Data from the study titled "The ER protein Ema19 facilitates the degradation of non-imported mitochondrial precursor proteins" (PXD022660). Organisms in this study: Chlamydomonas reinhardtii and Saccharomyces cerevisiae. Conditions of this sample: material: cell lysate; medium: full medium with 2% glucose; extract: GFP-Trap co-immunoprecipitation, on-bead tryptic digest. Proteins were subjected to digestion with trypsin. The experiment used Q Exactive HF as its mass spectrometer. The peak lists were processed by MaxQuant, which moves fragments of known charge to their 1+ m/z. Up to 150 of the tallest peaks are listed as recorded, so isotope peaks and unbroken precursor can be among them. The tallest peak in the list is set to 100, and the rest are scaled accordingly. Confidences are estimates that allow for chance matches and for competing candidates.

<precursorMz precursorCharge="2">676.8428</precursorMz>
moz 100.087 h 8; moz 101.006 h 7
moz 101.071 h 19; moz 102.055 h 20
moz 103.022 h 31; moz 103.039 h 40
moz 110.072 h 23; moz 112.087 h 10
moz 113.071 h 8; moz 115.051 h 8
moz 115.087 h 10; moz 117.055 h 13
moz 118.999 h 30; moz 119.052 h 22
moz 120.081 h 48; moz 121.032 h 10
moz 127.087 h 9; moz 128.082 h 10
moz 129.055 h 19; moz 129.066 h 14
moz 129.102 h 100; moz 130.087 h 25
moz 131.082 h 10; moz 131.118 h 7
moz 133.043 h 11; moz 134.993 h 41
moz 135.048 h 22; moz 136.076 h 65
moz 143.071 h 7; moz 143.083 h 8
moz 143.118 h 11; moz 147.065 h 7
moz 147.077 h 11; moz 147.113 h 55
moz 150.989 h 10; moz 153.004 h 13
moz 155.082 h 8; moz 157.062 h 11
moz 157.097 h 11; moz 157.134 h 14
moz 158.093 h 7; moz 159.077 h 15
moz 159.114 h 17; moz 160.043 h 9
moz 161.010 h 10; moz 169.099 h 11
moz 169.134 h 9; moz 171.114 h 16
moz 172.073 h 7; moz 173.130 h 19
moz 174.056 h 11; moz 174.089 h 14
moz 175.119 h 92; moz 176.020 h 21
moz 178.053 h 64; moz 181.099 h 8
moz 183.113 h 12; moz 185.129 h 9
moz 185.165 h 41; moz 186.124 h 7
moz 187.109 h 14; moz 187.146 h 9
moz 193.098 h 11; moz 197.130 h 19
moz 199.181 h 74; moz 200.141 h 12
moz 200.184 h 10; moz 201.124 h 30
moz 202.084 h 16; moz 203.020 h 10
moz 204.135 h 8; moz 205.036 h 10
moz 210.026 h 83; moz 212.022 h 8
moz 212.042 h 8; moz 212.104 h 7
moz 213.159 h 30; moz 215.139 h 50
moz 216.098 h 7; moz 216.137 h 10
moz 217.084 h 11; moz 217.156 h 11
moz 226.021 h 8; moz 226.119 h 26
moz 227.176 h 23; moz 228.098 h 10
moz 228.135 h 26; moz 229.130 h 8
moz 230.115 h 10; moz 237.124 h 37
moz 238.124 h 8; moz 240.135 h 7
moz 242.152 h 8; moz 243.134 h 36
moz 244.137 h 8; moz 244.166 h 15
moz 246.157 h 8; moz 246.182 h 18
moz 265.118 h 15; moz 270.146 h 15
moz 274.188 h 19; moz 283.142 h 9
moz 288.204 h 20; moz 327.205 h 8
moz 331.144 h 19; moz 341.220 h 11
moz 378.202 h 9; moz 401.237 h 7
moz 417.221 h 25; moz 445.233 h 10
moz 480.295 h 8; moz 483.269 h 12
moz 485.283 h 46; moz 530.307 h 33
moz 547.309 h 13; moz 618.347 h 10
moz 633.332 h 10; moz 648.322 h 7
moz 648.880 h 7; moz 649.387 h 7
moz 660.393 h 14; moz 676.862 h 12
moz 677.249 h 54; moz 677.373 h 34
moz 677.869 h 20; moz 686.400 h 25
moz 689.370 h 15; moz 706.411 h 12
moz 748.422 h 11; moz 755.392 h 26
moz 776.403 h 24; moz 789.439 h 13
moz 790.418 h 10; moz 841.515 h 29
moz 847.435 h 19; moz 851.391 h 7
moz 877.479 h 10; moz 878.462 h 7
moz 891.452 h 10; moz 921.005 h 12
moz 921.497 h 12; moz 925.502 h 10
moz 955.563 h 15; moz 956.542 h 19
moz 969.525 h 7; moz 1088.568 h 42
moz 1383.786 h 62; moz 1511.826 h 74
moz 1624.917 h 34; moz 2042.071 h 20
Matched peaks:
175.119  y1
274.188  y2
618.347  y5
755.392  y6
378.202  y6^2
925.502  y8
1088.568  y9
265.118  b2
158.093  y1-NH3
237.124  a2
110.072  H immonium
112.087  R-NH3 immonium
133.043  C(cam) immonium
136.076  Y immonium
Candidate peptides:
- TYYGIHC[Carbamidomethyl]LAVR: 90%
Modifications: carbamidomethylation on C7
Monoisotopic mass: 1351.6707 Da
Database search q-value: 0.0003
Stretches of unproven order: T1-Y2, G4-I5, C7-A9